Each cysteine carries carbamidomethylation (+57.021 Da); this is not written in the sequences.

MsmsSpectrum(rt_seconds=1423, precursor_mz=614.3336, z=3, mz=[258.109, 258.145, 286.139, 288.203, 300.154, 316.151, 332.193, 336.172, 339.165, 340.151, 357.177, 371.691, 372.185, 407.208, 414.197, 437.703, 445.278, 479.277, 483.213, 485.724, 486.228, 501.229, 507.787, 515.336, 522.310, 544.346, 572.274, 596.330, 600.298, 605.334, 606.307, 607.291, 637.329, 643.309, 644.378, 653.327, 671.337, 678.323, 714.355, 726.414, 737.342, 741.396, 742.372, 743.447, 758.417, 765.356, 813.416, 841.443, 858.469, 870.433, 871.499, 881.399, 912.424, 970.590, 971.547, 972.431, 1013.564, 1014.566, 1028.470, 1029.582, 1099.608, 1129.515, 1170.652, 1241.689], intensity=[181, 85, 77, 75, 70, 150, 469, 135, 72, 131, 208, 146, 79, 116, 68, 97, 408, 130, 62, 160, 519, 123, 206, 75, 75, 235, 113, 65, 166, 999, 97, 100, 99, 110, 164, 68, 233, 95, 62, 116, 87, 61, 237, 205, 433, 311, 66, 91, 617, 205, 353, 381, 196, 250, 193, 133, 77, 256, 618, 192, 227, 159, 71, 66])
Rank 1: VAESGGVAAAGLDQAVIGQK (prob. 0.90)
Formula: C78H133N23O28 | Share of listed intensity explained: 36% | Cleavages seen: 12 of 19 | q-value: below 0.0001 | Source protein: Efflux transporter, RND family, MFP subunit (MXAN_2968, Q1D846) | Observed mass: 1839.979 Da | Order not shown by the fragments: V1-E3, S4-G6, Q14-A15, G18-K20
Annotation: y8 (858.469), y3 (332.193), y4 (445.278), b9 (742.372), y5 (544.346), b8 (671.337), y11 (1099.608), int(LDQ) (357.177), y7 (743.447), b11 (870.433), y9 (971.547), b7 (600.298), b6 (501.229), y7-NH3 (726.414), y8-NH3 (841.443), y2-NH3 (258.145), int(GLD) (286.139), y12 (1170.652), b3 (300.154), b8-H2O (653.327), int(GLDQ) (414.197), b10 (813.416), y13 (1241.689), b6-H2O (483.213)

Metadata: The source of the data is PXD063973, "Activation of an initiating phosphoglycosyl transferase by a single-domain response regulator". Organism(s): Myxococcus xanthus DK 1622. Conditions of this sample: strain: DK1622 background; material: cells. Enzyme used for proteolysis: trypsin. The instrument in this experiment was Orbitrap Exploris 480; ions were fragmented by HCD.